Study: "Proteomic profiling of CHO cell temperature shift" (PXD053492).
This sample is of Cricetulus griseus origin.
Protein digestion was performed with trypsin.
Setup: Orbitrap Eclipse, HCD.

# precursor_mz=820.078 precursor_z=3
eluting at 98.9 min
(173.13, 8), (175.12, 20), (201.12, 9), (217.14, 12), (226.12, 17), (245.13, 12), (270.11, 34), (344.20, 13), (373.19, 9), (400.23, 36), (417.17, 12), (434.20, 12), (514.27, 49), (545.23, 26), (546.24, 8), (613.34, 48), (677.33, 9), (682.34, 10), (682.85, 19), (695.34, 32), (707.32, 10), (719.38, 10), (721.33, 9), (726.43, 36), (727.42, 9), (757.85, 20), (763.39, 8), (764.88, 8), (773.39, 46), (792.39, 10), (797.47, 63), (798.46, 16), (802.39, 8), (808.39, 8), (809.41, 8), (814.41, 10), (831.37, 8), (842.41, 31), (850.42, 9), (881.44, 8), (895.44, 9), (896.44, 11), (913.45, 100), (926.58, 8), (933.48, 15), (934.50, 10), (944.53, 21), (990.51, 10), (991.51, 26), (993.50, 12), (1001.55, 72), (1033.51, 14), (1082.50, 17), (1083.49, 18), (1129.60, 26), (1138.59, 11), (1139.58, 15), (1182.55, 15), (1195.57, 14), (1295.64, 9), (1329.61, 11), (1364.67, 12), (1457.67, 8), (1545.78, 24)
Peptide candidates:
* HQISTQFAPGDFQGFALVNPQR (0.99)
Mods: none
Calculated monoisotopic mass: 2457.2189 Da
Bonds covered: 13 of 21
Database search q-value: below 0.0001
Assignments:
(173.13, 8) <internal-IS-CO>, (175.12, 20) <y1>, (201.12, 9) <internal-IS>, (217.14, 12) <unknown>, (226.12, 17) <internal-PQ>, (245.13, 12) <unknown>, (270.11, 34) <internal-PGD>, (344.20, 13) <unknown>, (373.19, 9) <internal-FAPG>, (400.23, 36) <y3>, (417.17, 12) <internal-PGDF>, (434.20, 12) <unknown>, (514.27, 49) <y4>, (545.23, 26) <internal-PGDFQ>, (546.24, 8) <unknown>, (613.34, 48) <y5>, (677.33, 9) <b6-H2O>, (682.34, 10) <unknown>, (682.85, 19) <unknown>, (695.34, 32) <b6>, (707.32, 10) <unknown>, (719.38, 10) <unknown>, (721.33, 9) <unknown>, (726.43, 36) <y6>, (727.42, 9) <unknown>, (757.85, 20) <b14++>, (763.39, 8) <unknown>, (764.88, 8) <y14-NH3++>, (773.39, 46) <y14++>, (792.39, 10) <unknown>, (797.47, 63) <y7>, (798.46, 16) <unknown>, (802.39, 8) <unknown>, (808.39, 8) <unknown>, (809.41, 8) <unknown>, (814.41, 10) <precursor-NH3+++>, (831.37, 8) <unknown>, (842.41, 31) <b7>, (850.42, 9) <unknown>, (881.44, 8) <unknown>, (895.44, 9) <b8-H2O>, (896.44, 11) <unknown>, (913.45, 100) <b8>, (926.58, 8) <unknown>, (933.48, 15) <unknown>, (934.50, 10) <unknown>, (944.53, 21) <y8>, (990.51, 10) <unknown>, (991.51, 26) <unknown>, (993.50, 12) <unknown>, (1001.55, 72) <y9>, (1033.51, 14) <unknown>, (1082.50, 17) <unknown>, (1083.49, 18) <unknown>, (1129.60, 26) <y10>, (1138.59, 11) <unknown>, (1139.58, 15) <unknown>, (1182.55, 15) <b11>, (1195.57, 14) <unknown>, (1295.64, 9) <unknown>, (1329.61, 11) <b12>, (1364.67, 12) <unknown>, (1457.67, 8) <b13>, (1545.78, 24) <y14>